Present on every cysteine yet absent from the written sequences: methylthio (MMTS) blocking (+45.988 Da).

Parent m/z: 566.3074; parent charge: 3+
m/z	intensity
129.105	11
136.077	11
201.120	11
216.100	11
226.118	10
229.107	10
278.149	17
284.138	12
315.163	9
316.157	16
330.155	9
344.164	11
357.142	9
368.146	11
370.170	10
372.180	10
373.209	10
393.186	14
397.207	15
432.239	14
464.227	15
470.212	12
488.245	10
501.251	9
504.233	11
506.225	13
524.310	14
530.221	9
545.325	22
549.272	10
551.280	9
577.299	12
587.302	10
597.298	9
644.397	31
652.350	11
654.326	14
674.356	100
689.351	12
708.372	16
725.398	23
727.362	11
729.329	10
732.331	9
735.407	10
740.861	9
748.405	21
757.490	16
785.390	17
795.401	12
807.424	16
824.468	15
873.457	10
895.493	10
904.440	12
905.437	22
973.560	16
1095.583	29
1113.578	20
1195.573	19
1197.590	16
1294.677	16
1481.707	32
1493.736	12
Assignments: y6 674.356 | b7 725.398 | y14++ 748.405 | y7-NH3 785.390 | y2 278.149 | b7-NH3 708.372 | b8-NH3 807.424 | b8 824.468 | PLAD internal 397.207 | y4 464.227 | y3 393.186 | y5 577.299 | b9 895.493 | y8 873.457
Best hit: SNGLKPQVAQPLADMK
Assignment confidence: 99%
Other possibilities: none found
Modifications: none; Chemical formula: C73H125N21O23S; Calculated monoisotopic mass: 1695.8978 Da; Precursor mass error: +1.5 ppm; Share of listed intensity explained: 31%; Bonds covered: 9 of 15; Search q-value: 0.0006; Stretches of unproven order: S1-N2, G3-Q7, M15-K16

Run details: The peptides result from digestion with trypsin. Spectra were acquired on TripleTOF 5600.